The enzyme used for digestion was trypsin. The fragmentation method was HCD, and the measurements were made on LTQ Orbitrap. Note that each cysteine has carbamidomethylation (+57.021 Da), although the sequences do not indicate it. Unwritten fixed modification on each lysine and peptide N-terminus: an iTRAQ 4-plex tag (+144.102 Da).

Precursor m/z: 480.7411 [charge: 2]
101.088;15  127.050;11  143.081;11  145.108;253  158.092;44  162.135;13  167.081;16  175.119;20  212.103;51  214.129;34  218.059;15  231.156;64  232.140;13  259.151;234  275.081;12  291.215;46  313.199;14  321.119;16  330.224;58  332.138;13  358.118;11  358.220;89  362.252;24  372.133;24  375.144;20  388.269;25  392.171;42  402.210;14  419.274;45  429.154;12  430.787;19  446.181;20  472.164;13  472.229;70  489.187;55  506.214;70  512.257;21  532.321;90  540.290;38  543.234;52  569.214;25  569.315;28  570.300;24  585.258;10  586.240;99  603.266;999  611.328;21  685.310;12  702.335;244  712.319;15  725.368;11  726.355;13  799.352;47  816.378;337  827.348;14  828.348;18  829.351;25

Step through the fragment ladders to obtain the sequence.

Charge 2+ and m/z 480.7411 put the neutral mass of the precursor at 959.468 Da.

Beginning at water plus a proton (19.018), read the y ions from the C-terminus:
y1 175.119: +156.101 = R
y2 232.140: +57.021 = G
y3 392.171: +160.031 = C(+57.02)
y4 506.214: +114.043 = N
y5 603.266: +97.052 = P
y6 702.335: +99.069 = V
How far from the last y ion to MH+? 258.14 = N with the terminal +144.10

b ladder as read from the N-terminus, with a proton (1.007) as the base:
b1 259.151: +258.144 = N with the terminal +144.10
b2 358.220: +99.069 = V
b4 569.315: +211.095 = possibly N + P (order not shown)
Going from the last b ion to the whole peptide (MH+ minus water): 373.15 = an open gap

Match: NVPNCGR, calculated mass 959.473 Da.

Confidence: 99%
Peaks accounted for:
175.119,y1 +R
232.140,y2 +G
392.171,y3 +C
506.214,y4 +N
603.266,y5 +P
702.335,y6 +V
259.151,b1 +N
358.220,b2 +V
569.315,b4 +PN
158.092,y1-17
214.129,y2-18
375.144,y3-17
489.187,y4-17
586.240,y5-17
685.310,y6-17
712.319,b5-17
231.156,a1
330.224,a2
472.229,parent-17^2+
212.103,internal-PN
218.059,internal-CG
275.081,internal-NC
372.133,internal-PNC
429.154,internal-PNCG
145.108,cleaved tag